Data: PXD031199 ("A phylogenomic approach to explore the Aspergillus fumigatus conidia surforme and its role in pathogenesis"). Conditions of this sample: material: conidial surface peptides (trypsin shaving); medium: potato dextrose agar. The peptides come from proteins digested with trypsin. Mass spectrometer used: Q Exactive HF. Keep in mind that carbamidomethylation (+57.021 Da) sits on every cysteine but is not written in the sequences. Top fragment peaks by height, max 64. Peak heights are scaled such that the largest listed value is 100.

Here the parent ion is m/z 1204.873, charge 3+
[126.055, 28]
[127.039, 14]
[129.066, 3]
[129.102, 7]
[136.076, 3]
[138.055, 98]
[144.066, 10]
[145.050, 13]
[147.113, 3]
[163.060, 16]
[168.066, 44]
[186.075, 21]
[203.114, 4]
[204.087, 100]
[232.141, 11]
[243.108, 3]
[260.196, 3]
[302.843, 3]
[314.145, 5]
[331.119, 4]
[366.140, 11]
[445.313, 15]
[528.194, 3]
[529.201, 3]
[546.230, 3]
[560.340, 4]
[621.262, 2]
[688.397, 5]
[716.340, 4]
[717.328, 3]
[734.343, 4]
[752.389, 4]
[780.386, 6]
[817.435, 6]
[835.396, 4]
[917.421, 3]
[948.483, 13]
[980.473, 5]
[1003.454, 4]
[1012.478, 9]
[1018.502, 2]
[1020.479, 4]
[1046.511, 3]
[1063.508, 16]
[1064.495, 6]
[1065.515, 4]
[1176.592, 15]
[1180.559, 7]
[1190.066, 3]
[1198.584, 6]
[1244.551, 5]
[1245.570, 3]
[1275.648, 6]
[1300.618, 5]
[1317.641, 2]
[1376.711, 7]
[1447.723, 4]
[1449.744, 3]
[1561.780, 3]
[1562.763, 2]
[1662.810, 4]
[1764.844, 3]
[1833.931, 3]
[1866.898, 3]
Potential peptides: no reliable match
Precursor neutral mass: 3611.597 Da